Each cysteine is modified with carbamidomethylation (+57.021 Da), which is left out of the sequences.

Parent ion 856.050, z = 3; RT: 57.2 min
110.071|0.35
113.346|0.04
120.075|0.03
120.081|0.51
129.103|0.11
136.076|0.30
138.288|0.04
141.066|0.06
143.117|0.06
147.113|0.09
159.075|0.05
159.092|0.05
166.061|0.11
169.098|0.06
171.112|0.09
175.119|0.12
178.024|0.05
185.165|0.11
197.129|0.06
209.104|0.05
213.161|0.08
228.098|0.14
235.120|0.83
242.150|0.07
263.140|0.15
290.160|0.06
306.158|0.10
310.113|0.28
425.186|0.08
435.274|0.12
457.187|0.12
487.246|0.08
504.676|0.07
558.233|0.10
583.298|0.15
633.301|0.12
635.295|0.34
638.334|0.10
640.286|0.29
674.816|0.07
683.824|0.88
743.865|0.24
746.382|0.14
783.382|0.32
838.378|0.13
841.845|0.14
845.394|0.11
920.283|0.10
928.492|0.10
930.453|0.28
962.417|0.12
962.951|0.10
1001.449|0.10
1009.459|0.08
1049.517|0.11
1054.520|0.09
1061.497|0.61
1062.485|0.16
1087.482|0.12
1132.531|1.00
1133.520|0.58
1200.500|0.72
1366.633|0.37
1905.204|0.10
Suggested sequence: GTSFSYTFHGDPHAMFAEFFGGR - 0.99
Molecular formula: C119H156N30O33S | Theoretical neutral mass: 2565.1172 Da | Explained intensity: 65% | Cleavages seen: 12 of 22 | Protein: DnaJ homolog subfamily B member 1 (DNAJB1, P25685) | Neutral mass: 2565.128 Da
Peak assignments:
m/z 110.071: H immonium
m/z 120.081: F immonium
m/z 136.076: Y immonium
m/z 141.066: b2-H2O
m/z 159.075: b2
m/z 175.119: y1
m/z 209.104: internal-HA
m/z 228.098: b3-H2O
m/z 235.120: internal-PH
m/z 306.158: internal-PHA
m/z 310.113: internal-HGD
m/z 457.187: internal-FHGD
m/z 583.298: y5
m/z 635.295: y11(2+)
m/z 674.816: y12-H2O(2+)
m/z 683.824: y12(2+)
m/z 783.382: y7
m/z 838.378: y15(2+)
m/z 930.453: y8
m/z 962.417: y17(2+)
m/z 1061.497: y9
m/z 1087.482: y19(2+)
m/z 1132.531: y10
m/z 1200.500: b11
m/z 1366.633: y12

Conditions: The sample was obtained from Homo sapiens. Acquired with HCD fragmentation.